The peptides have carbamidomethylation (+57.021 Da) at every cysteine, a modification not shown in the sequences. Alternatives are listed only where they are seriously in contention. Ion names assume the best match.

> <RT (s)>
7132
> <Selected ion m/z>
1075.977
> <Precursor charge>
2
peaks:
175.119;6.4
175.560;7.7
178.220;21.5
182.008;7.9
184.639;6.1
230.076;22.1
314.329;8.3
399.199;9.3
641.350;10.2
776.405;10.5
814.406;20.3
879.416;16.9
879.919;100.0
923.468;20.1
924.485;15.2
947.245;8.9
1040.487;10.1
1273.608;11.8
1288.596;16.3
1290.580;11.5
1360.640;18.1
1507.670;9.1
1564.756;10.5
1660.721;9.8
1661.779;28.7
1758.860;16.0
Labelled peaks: no ion series assigned
ID: no reliable match

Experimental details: The sample comes from Homo sapiens. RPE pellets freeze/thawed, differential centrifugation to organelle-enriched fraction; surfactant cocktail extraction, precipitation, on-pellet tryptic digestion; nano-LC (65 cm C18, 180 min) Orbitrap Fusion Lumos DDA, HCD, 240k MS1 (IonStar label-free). Sample details: material: retinal pigment epithelium, organelle-enriched fraction; clinical group: early AMD (Minnesota Grading System stage 2). The proteins were cleaved with trypsin. Mass spectrometer: Orbitrap Fusion Lumos.